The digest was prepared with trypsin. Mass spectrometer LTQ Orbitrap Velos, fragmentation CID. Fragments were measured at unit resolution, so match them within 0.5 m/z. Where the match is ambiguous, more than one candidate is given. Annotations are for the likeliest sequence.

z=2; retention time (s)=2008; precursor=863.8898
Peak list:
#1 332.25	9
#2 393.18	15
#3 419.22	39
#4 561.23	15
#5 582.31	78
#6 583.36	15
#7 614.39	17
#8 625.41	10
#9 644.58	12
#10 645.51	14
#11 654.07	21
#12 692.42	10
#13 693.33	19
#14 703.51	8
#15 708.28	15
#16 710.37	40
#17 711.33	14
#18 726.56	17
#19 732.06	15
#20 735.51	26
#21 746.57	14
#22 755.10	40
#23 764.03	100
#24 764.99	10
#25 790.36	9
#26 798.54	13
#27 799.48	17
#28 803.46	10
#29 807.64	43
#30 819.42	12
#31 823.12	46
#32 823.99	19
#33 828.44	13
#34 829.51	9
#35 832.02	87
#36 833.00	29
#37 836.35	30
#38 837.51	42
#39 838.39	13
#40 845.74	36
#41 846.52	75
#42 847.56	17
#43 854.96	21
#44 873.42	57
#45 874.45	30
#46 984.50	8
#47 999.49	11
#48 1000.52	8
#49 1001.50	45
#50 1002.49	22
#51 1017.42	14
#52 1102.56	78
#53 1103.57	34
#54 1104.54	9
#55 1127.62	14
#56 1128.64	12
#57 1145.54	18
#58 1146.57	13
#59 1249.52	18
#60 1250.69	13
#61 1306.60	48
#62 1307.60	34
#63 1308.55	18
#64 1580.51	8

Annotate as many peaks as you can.
332.25: y3, 393.18: a4, 419.22: y4, 582.31: y5, 583.36: y5 M+1, 625.41: b6 or y10^2, 654.07: y11^2, 692.42: y6-H2O, 693.33: y6-NH3, 708.28: b7-H2O, 710.37: y6, 711.33: y6 M+1, 735.51: y12^2, 764.03: y13^2, 798.54: y14-H2O^2, 807.64: y14^2, 836.35: b8-H2O, 854.96: parent-H2O^2, 873.42: y7, 874.45: y7 M+1, 984.50: y8-NH3, 999.49: b9-H2O, 1000.52: b9-H2O M+1, 1001.50: y8, 1002.49: y8 M+1, 1017.42: b9, 1102.56: y9, 1103.57: y9 M+1, 1145.54: b10, 1146.57: b10 M+1, 1249.52: y10, 1250.69: y10 M+1, 1306.60: y11, 1307.60: y11 M+1

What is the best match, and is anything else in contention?
LSGYGM[+15.9949]TQYQYSGQK
Probability correct: 99%
Competing matches: nothing close